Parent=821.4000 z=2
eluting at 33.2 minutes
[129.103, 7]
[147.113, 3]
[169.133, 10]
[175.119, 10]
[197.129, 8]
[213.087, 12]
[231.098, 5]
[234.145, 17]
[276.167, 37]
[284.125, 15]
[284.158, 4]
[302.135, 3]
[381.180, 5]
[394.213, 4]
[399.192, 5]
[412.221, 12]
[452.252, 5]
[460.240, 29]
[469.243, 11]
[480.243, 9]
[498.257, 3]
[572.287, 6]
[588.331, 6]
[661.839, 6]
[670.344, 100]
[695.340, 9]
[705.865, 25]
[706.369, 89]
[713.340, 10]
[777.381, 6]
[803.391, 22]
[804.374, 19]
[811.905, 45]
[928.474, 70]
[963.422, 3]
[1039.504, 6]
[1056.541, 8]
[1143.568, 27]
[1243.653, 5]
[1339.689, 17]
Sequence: ETAPVSQPENKPESK picked at isotope +1, fairly confident, 90%
Modified residues: none; Molecular formula: C69H113N19O27; Calculated monoisotopic mass: 1639.8053 Da; Share of listed intensity explained: 84%; Bonds covered: 10 of 14; Protein match: BAG family molecular chaperone regulator 3 (BAG3, O95817); Residues: 310-324; Observed mass: 1640.785 Da (M+1 peak)
Interpreted peaks:
- 147.11: y1
- 234.15: y2
- 460.24: y4
- 588.33: y5
- 928.47: y8
- 1056.54: y9
- 1143.57: y10
- 572.29: y10 2+
- 1339.69: y12
- 670.34: y12 2+
- 705.87: y13 2+
- 231.10: b2
- 302.14: b3
- 399.19: b4
- 498.26: b5
- 713.34: b7
- 129.10: y1-H2O
- 1039.50: y9-NH3
- 661.84: y12-NH3 2+
- 213.09: b2-H2O
- 284.13: b3-H2O
- 381.18: b4-H2O
- 480.24: b5-H2O
- 695.34: b7-H2O
- 811.91: parent-H2O 2+
- 169.13: PV-CO internal
- 197.13: PV internal
- 284.16: PVS internal
- 412.22: PVSQ internal
- 469.24: PENK internal
- 706.37: y13 2+ isotope

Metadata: The sample under study is from Homo sapiens. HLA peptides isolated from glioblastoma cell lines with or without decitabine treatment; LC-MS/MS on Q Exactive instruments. Conditions of this sample: material: glioblastoma cell line cells. Fragmentation: HCD.